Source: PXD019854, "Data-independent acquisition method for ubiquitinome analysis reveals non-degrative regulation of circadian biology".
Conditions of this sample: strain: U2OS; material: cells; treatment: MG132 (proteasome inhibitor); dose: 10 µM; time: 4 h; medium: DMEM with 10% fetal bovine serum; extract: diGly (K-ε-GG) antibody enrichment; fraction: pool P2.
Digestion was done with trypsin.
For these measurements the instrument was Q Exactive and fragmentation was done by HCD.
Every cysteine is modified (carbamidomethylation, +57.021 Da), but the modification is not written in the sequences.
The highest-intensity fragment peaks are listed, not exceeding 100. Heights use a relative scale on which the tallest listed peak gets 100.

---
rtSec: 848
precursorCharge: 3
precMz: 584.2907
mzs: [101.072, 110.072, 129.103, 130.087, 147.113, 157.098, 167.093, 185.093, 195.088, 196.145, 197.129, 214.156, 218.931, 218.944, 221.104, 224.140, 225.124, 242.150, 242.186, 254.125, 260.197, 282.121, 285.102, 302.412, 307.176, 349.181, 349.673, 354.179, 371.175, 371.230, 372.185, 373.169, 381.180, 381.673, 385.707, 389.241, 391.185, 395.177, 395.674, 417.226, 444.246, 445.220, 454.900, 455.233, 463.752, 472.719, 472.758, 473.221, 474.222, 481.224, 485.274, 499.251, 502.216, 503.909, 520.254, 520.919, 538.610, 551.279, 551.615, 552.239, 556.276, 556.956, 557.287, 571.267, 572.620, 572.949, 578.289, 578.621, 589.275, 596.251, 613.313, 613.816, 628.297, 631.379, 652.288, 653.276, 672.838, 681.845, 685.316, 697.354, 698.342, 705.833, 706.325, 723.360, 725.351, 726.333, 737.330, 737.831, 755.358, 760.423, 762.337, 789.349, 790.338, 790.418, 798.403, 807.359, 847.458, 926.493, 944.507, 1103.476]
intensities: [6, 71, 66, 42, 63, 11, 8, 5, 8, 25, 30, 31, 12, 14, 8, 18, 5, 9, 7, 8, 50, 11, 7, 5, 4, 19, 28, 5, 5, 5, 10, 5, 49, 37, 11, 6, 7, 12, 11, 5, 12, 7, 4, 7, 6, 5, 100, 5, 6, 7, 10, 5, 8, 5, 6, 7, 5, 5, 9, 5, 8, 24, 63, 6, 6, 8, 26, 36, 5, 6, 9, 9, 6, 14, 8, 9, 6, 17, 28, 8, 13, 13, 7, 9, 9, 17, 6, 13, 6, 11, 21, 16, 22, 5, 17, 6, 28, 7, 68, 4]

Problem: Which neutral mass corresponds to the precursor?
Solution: First m/z − 1.00728, then × 3: 1749.850 Da.

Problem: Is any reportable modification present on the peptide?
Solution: Modified: yes (oxidation on M3 and a diglycine remnant of ubiquitin on K11).

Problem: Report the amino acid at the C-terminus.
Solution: Lysine, i.e. K.

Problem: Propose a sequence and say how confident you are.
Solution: QLM[Oxidation]HSGHPSEK[GG]EIK - secure

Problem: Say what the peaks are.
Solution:
101.072,a(1)
110.072,imm H
129.103,y(1)-H2O
130.087,y(1)-NH3
147.113,y(1)
157.098,PS-CO internal
167.093,GH-CO internal
185.093,PS internal
195.088,GH internal
214.156,a(2)
224.140,b(2)-H2O
225.124,b(2)-NH3
242.150,b(2)
242.186,y(2)-H2O
260.197,y(2)
282.121,HSG internal
285.102,M[Oxidation]H internal
371.175,b(3)-H2O
371.230,y(3)-H2O
389.241,y(3)
395.177,b(7)-H2O++
395.674,b(7)-NH3++
454.900,y(11)+++
455.233,y(11)+++ isotope
463.752,y(7)-H2O++
472.758,y(7)++
485.274,K[GG]EI internal
503.909,y(12)+++
552.239,b(10)-NH3++
556.276,PSEK[GG] internal
578.289,parent-H2O+++
578.621,parent-NH3+++
596.251,b(5)-NH3
613.313,y(10)++
613.816,y(10)++ isotope
631.379,y(4)
652.288,b(6)-H2O
653.276,b(6)-NH3
672.838,y(11)-H2O++
681.845,y(11)++
685.316,PSEK[GG]E internal
723.360,y(12)-CH4SO++
737.330,b(12)-H2O++
737.831,b(12)-NH3++
755.358,y(12)++
760.423,y(5)
789.349,b(7)-H2O
790.338,b(7)-NH3
798.403,PSEK[GG]EI internal
807.359,b(7)
847.458,y(6)
926.493,y(7)-H2O
944.507,y(7)